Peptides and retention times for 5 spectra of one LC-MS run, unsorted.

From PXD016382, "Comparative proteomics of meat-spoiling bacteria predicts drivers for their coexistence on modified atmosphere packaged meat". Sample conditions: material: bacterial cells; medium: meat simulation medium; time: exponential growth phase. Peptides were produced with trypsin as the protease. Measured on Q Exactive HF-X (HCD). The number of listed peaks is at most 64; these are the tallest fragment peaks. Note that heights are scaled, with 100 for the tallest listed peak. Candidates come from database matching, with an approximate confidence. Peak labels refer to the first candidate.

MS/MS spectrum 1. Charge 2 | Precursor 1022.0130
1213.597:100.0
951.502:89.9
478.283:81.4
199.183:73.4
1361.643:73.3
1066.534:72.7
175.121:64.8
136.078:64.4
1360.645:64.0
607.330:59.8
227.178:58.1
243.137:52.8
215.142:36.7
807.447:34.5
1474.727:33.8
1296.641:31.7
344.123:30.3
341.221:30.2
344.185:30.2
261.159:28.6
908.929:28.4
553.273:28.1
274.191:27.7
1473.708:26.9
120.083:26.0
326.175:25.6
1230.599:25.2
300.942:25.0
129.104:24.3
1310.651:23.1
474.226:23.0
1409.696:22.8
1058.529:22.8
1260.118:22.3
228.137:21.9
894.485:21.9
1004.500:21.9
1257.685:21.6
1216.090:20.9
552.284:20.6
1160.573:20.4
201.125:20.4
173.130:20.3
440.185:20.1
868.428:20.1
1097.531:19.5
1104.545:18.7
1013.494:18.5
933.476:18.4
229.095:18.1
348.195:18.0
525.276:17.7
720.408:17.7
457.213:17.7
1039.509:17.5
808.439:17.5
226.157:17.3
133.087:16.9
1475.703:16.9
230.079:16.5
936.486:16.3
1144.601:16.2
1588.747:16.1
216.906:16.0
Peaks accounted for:
175.121 → y1 +R
274.191 → y2 +V
478.283 → y4 +GF
607.330 → y5 +E
720.408 → y6 +I
807.447 → y7 +S
894.485 → y8 +S
951.502 → y9 +G
1066.534 → y10 +D
1213.597 → y11 +F
1360.645 → y12 +M[Oxidation]
1473.708 → y13 +L
1588.747 → y14 +N[Deamidated]
908.929 → y16(2+) +NN
227.178 → b2 +LL
341.221 → b3 +N
933.476 → y9-18
1296.641 → y12-64
552.284 → b5-18
553.273 → b5-17
199.183 → a2
1013.494 → parent-17(2+)
173.130 → internal SI-28
201.125 → internal SI
215.142 → internal IE-28
228.137 → internal LN
229.095 → internal NN
230.079 → internal NN[Deamidated]
243.137 → internal IE
344.123 → internal NNN[Deamidated]
457.213 → internal LNNN[Deamidated]
120.083 → imm. F
1361.643 → y12 13C
ID: LLNNN[Deamidated]LM[Oxidation]FDGSSIEGFVR
Estimated confidence: highly likely
Next best: LLNN[Deamidated]NLM[Oxidation]FDGSSIEGFVR, less likely
Eluted at 58.3 min

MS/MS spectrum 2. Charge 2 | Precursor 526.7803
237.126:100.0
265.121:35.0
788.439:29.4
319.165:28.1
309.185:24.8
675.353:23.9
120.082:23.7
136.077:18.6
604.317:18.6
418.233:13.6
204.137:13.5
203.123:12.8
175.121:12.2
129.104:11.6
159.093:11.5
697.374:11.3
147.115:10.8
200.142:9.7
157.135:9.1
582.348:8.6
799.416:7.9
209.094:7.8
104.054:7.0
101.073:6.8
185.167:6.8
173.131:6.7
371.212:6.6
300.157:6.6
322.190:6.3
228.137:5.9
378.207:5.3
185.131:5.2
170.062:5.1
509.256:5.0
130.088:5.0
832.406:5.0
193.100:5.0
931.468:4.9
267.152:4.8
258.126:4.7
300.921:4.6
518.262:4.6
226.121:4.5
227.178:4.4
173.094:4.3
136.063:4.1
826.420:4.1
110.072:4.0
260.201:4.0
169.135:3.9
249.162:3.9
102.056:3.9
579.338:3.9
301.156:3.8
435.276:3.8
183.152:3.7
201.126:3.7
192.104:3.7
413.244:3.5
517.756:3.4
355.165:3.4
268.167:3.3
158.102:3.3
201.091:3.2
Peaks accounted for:
147.115 → y1 +K
204.137 → y2 +G
319.165 → y3 +N[Deamidated]
418.233 → y4 +V
604.317 → y5 +W
675.353 → y6 +A
788.439 → y7 +L
265.121 → b2 +TY
378.207 → b3 +L
129.104 → y1-18
130.088 → y1-17
301.156 → y3-18
237.126 → a2
518.262 → parent-17(2+)
157.135 → internal LA-28
185.131 → internal LA
258.126 → internal AW
371.212 → internal LAW
136.077 → imm. Y
159.093 → imm. W
ID: TYLAWVN[Deamidated]GK
Estimated confidence: almost certain
Eluted at 47.9 min

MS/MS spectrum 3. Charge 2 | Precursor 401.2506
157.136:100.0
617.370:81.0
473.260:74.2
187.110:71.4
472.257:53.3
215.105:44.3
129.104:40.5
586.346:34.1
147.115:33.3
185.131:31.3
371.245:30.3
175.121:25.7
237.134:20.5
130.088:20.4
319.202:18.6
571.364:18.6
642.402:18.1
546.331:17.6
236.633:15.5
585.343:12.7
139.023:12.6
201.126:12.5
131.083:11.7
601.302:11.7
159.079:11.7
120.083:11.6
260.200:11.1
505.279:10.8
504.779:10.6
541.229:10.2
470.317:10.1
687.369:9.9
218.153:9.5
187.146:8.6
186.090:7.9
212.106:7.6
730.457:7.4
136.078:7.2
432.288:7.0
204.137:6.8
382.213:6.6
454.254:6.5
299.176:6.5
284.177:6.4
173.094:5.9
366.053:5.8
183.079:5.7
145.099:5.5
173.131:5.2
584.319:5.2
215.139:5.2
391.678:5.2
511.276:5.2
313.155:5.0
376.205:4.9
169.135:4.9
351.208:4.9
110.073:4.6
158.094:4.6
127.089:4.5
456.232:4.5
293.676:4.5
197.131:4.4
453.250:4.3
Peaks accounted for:
147.115 → y1 +K
218.153 → y2 +A
319.202 → y3 +T
432.288 → y4 +I
546.331 → y5 +N
617.370 → y6 +A
730.457 → y7 +L
185.131 → b2 +AL
129.104 → y1-18
130.088 → y1-17
201.126 → y2-17
157.136 → a2
299.176 → internal LAN
ID: ALANITAK
Estimated confidence: almost certain
Eluted at 33.0 min

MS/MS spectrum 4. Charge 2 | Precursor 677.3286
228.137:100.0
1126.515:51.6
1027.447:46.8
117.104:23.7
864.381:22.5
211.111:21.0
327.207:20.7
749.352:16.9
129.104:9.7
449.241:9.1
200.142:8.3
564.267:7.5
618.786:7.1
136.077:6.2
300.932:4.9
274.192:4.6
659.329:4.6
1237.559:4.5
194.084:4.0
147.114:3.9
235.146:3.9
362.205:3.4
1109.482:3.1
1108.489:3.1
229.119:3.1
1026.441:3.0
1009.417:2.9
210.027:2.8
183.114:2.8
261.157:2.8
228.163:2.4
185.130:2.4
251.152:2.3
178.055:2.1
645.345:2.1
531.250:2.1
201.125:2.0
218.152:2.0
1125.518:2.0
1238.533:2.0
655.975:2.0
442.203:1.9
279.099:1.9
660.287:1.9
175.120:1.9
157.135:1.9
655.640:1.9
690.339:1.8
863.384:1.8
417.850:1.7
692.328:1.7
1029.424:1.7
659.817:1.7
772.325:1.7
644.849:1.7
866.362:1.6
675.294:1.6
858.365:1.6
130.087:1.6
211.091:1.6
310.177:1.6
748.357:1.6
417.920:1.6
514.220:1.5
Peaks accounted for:
147.114 → y1 +K
261.157 → y2 +N
362.205 → y3 +T
449.241 → y4 +S
564.267 → y5 +N[Deamidated]
692.328 → y6 +Q
749.352 → y7 +G
864.381 → y8 +D
1027.447 → y9 +Y
1126.515 → y10 +V
228.137 → b2 +VQ
327.207 → b3 +V
129.104 → y1-18
130.087 → y1-17
1109.482 → y10-17
1237.559 → y11-17
618.786 → y11-18(2+)
211.111 → b2-17
310.177 → b3-17
200.142 → a2
279.099 → internal YD
136.077 → imm. Y
ID: VQVYDGQN[Deamidated]STNK
Estimated confidence: almost certain
Eluted at 28.8 min

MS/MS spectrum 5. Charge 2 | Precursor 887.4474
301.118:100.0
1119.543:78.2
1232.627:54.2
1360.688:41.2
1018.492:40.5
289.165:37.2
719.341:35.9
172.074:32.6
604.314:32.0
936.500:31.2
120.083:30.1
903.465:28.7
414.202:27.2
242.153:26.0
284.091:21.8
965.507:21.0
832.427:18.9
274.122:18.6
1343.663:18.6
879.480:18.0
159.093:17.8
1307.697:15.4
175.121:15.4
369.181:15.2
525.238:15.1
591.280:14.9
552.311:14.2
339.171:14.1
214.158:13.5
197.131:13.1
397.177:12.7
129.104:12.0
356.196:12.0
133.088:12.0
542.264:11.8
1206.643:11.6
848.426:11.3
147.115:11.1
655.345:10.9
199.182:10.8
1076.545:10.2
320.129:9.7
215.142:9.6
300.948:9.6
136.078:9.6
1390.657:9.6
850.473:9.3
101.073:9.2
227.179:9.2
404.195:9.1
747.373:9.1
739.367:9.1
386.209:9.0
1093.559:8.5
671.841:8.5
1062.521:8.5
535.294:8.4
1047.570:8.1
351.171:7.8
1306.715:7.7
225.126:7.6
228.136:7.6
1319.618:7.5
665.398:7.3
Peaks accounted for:
175.121 → y1 +R
289.165 → y2 +N
404.195 → y3 +N[Deamidated]
604.314 → y5 +SL
719.341 → y6 +D
832.427 → y7 +I
903.465 → y8 +A
1018.492 → y9 +D
1119.543 → y10 +T
1232.627 → y11 +L
1360.688 → y12 +Q
172.074 → b2 +GN
301.118 → b3 +E
414.202 → b4 +I
542.264 → b5 +Q
655.345 → b6 +L
1343.663 → y12-17
671.841 → y12-18(2+)
284.091 → b3-17
397.177 → b4-17
525.238 → b5-17
739.367 → b7-17
386.209 → a4
197.131 → internal LT-18
214.158 → internal IQ-28
215.142 → internal LT
242.153 → internal IQ
101.073 → imm. Q
ID: GNEIQLTDAIDSLN[Deamidated]NR
Estimated confidence: highly likely
Eluted at 54.4 min